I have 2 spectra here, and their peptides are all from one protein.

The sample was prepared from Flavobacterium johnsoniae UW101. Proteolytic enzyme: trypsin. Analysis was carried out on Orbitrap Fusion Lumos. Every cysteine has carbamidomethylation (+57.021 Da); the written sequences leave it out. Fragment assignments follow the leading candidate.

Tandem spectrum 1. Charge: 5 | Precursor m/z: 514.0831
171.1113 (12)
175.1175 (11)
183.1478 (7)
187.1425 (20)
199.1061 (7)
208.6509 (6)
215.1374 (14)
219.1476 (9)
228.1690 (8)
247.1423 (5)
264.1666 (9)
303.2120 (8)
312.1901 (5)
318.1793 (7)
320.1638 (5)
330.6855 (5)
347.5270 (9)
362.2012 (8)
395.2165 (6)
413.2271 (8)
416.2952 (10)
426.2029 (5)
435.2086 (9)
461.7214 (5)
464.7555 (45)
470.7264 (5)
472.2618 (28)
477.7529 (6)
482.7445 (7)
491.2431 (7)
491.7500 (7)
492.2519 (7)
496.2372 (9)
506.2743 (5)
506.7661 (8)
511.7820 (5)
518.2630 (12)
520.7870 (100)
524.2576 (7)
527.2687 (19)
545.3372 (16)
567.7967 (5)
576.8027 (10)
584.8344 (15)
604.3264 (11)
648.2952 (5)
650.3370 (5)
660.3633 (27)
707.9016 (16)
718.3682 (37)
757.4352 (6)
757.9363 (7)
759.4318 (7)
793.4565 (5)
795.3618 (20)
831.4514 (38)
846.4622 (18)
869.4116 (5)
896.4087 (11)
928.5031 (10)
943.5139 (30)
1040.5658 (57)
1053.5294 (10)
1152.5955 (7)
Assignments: [(171.1113, "int(AV)"), (175.1175, "y1"), (187.1425, "int(TL-CO)"), (208.6509, "y3++"), (215.1374, "int(TL)"), (219.1476, "int(VF-CO)"), (228.1690, "int(VK)"), (247.1423, "int(VF)"), (264.1666, "y4-H2O++"), (303.2120, "y2"), (318.1793, "int(AVF)"), (320.1638, "b5++"), (330.6855, "y5++"), (347.5270, "y9+++"), (395.2165, "b3-H2O"), (413.2271, "b3"), (416.2952, "y3"), (426.2029, "b7-H2O++"), (435.2086, "b7++"), (472.2618, "y8++"), (482.7445, "b8-H2O++"), (491.7500, "b8++"), (492.2519, "b8++ isotope"), (496.2372, "int(PPSVD)"), (511.7820, "y9-H2O++"), (518.2630, "b9-H2O++"), (520.7870, "y9++"), (527.2687, "b9++"), (545.3372, "y4"), (567.7967, "b10-H2O++"), (576.8027, "b10++"), (584.8344, "y10++"), (650.3370, "b11++"), (660.3633, "y5"), (707.9016, "y12++"), (757.4352, "y13++"), (757.9363, "y13++ isotope"), (759.4318, "y6"), (846.4622, "y7"), (869.4116, "b7"), (943.5139, "y8"), (1040.5658, "y9"), (1053.5294, "b9"), (1152.5955, "b10")]
Match: HKFPEETLAVFVKPPSVDELKR (prob. 99%)

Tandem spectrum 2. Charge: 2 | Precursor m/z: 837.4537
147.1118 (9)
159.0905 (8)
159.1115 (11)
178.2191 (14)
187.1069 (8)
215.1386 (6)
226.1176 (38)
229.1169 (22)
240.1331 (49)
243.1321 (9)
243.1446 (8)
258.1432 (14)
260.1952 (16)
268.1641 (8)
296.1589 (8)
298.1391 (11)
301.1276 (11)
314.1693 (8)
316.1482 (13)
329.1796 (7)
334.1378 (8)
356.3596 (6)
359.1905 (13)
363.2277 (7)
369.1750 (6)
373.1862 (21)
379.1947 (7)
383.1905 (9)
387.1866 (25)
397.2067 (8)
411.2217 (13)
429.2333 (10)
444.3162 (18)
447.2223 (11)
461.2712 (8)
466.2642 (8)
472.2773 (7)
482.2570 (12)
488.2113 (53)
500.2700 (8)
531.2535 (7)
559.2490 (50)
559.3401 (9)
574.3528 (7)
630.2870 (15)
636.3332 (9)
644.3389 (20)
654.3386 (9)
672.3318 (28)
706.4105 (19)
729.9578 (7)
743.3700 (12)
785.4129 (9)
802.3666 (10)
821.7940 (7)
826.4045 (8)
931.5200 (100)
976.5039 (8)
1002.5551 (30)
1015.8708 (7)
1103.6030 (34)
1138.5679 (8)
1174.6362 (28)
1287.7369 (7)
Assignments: [(147.1118, "y1"), (159.1115, "int(SV-CO)"), (187.1069, "int(SV)"), (215.1386, "int(EL-CO)"), (226.1176, "int(PQ)"), (229.1169, "int(VE)"), (240.1331, "b3-H2O"), (243.1321, "int(EL)"), (258.1432, "b3"), (260.1952, "y2"), (296.1589, "int(ELA-H2O)"), (298.1391, "int(SVE-H2O)"), (314.1693, "int(ELA)"), (316.1482, "int(SVE)"), (334.1378, "int(FDA)"), (359.1905, "a4"), (369.1750, "b4-H2O"), (373.1862, "int(PQF)"), (387.1866, "b4"), (429.2333, "int(SVEL)"), (444.3162, "y4"), (447.2223, "int(FDAI)"), (466.2642, "y8++"), (472.2773, "a5"), (482.2570, "b5-H2O"), (488.2113, "int(PQFD)"), (500.2700, "b5"), (559.2490, "int(PQFDA)"), (559.3401, "y5"), (654.3386, "b7-H2O"), (672.3318, "int(PQFDAI)"), (706.4105, "y6"), (931.5200, "y8"), (1002.5551, "y9"), (1103.6030, "y10"), (1174.6362, "y11")]
Match: ASVELATAPQFDAIIK (prob. 99%)

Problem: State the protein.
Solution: Guanylate kinase (gmk, A5FLY8).

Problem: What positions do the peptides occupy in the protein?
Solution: HKFPEETLAVFVKPPSVDELKR (113-134), ASVELATAPQFDAIIK (154-169).

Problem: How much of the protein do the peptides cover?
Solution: Together they cover 38 out of 190 residues (20%).